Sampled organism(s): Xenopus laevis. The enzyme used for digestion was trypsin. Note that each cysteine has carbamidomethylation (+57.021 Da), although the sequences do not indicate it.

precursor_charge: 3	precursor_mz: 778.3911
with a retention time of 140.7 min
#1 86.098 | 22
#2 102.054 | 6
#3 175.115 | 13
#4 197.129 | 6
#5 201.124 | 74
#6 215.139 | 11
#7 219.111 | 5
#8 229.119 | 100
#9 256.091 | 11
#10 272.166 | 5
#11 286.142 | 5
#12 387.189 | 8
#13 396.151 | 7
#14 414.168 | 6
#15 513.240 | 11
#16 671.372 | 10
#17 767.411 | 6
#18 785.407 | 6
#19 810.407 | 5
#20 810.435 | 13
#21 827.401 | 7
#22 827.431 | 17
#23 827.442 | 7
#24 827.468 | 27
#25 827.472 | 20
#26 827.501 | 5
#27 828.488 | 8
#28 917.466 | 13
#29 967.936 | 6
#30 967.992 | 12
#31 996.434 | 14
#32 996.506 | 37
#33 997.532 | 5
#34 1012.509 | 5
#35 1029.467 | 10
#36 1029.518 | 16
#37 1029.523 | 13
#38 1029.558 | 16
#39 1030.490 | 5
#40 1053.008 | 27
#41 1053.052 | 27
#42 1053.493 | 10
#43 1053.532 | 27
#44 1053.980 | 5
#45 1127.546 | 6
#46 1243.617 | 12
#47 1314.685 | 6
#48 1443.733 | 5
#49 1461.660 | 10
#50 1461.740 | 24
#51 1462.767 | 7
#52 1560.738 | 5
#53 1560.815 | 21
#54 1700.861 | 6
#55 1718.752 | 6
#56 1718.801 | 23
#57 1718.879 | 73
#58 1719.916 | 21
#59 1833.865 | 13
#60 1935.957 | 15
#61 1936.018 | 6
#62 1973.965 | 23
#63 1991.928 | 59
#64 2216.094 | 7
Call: VEIGTDGTVFAVDSDGYLYRR (prob. 0.99)
Modifications: none | Molecular formula: C103H157N27O35 | Intensity explained: 63% | Bonds covered: 12 of 20 | Precursor neutral mass: 2332.151 Da | Residues whose order the peaks leave open: V1-E2, G7-T8, V12-D13, S14-D15, G16-R20
Peaks accounted for:
#1 86.098 | 22 (imm. L/I)
#2 102.054 | 6 (imm. E)
#3 175.115 | 13 (y1)
#4 197.129 | 6 (?)
#5 201.124 | 74 (a2)
#6 215.139 | 11 (?)
#7 219.111 | 5 (internal FA)
#8 229.119 | 100 (b2)
#9 256.091 | 11 (?)
#10 272.166 | 5 (internal IGT)
#11 286.142 | 5 (internal AVD)
#12 387.189 | 8 (internal IGTD)
#13 396.151 | 7 (?)
#14 414.168 | 6 (?)
#15 513.240 | 11 (?)
#16 671.372 | 10 (?)
#17 767.411 | 6 (?)
#18 785.407 | 6 (?)
#19 810.407 | 5 (?)
#20 810.435 | 13 (y6-NH3)
#21 827.401 | 7 (?)
#22 827.431 | 17 (?)
#23 827.442 | 7 (y6)
#24 827.468 | 27 (?)
#25 827.472 | 20 (?)
#26 827.501 | 5 (?)
#27 828.488 | 8 (?)
#28 917.466 | 13 (y16^2)
#29 967.936 | 6 (?)
#30 967.992 | 12 (y17^2)
#31 996.434 | 14 (?)
#32 996.506 | 37 (y18^2)
#33 997.532 | 5 (?)
#34 1012.509 | 5 (y8-NH3)
#35 1029.467 | 10 (?)
#36 1029.518 | 16 (y8)
#37 1029.523 | 13 (?)
#38 1029.558 | 16 (?)
#39 1030.490 | 5 (?)
#40 1053.008 | 27 (y19^2)
#41 1053.052 | 27 (?)
#42 1053.493 | 10 (y19^2 M+1)
#43 1053.532 | 27 (?)
#44 1053.980 | 5 (y19^2 M+2)
#45 1127.546 | 6 (y9-NH3)
#46 1243.617 | 12 (y10)
#47 1314.685 | 6 (y11)
#48 1443.733 | 5 (y12-H2O)
#49 1461.660 | 10 (?)
#50 1461.740 | 24 (y12)
#51 1462.767 | 7 (y12 M+1)
#52 1560.738 | 5 (?)
#53 1560.815 | 21 (y13)
#54 1700.861 | 6 (y15-H2O)
#55 1718.752 | 6 (?)
#56 1718.801 | 23 (?)
#57 1718.879 | 73 (y15)
#58 1719.916 | 21 (?)
#59 1833.865 | 13 (y16)
#60 1935.957 | 15 (?)
#61 1936.018 | 6 (?)
#62 1973.965 | 23 (y18-H2O)
#63 1991.928 | 59 (y18)
#64 2216.094 | 7 (y20-H2O)